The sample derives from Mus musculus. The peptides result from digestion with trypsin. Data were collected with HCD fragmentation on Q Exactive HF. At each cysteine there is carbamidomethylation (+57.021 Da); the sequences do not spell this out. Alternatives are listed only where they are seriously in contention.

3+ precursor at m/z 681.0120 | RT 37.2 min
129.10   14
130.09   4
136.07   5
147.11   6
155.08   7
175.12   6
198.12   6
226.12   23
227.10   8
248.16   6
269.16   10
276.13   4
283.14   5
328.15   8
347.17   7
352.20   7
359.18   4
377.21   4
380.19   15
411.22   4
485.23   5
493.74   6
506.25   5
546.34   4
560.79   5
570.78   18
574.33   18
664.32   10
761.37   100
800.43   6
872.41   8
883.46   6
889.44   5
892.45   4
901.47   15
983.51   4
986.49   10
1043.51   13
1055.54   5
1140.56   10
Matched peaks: 175.12 [y1+], 664.32 [y6+], 761.37 [y7+], 889.44 [y8+], 986.49 [y9+], 493.74 [y9++], 1043.51 [y10+], 1140.56 [y11+], 570.78 [y11++], 574.33 [b5+], 800.43 [b7+], 901.47 [b8+], 1055.54 [b10+], 872.41 [y8-NH3+], 485.23 [y9-NH3++], 883.46 [b8-H2O+], 546.34 [a5+], 155.08 [int. PG], 198.12 [int. PQ-CO], 226.12 [int. PQ], 227.10 [int. PE], 276.13 [int. QF], 283.14 [int. GPQ], 328.15 [int. PET], 347.17 [int. QFA], 380.19 [int. PGPQ]
Putative peptide: KVQFAPETPGPQPSAETTR
Assignment confidence: high
Theoretical neutral mass: 2040.0276 Da
Mass error: -6.6 ppm
From protein: Beta-arrestin-2 (Arrb2, Q91YI4)
Residues: 171-189
Neutral mass: 2040.014 Da
Residues the ladder does not order: K1-A5, P6-E7, S14-T18